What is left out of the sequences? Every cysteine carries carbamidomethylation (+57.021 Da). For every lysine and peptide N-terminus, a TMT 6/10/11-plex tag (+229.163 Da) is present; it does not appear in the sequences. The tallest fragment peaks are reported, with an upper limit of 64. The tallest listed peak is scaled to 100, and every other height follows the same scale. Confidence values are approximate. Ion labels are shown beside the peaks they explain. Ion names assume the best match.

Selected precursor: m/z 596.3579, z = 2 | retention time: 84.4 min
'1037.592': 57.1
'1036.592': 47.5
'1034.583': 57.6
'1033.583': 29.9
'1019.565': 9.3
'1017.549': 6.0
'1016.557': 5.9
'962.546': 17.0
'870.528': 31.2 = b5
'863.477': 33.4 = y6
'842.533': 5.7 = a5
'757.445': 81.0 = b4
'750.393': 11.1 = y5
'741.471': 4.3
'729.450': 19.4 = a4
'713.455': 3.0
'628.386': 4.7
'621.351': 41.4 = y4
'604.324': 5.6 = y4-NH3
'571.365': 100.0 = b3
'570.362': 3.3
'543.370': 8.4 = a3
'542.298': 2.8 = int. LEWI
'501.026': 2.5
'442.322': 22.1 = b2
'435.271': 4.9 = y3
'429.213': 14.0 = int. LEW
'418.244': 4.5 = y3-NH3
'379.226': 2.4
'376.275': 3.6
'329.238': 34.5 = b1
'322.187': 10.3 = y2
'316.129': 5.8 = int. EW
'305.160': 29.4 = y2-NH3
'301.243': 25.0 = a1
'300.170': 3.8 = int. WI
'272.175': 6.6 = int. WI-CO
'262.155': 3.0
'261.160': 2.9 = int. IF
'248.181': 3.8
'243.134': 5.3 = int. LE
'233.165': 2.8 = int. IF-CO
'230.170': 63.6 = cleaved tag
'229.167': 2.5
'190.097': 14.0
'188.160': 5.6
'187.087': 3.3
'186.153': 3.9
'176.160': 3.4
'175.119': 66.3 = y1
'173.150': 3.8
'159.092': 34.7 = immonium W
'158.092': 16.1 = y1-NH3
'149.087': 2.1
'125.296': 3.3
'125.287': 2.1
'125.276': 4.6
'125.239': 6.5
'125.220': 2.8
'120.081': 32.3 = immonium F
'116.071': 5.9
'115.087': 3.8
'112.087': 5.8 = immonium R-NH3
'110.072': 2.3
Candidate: VLEWIFR (very strong)
Formula: C56[13C]4H91N12[15N]O12 | Calculated mass: 1190.7015 Da | Mass error: -0.2 ppm | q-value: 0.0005 | Residues whose order the peaks leave open: none

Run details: Species of origin: Gadus morhua. Conditions of this sample: material: liver. The proteins underwent trypsin digestion. Spectra from Q Exactive, fragmentation method HCD.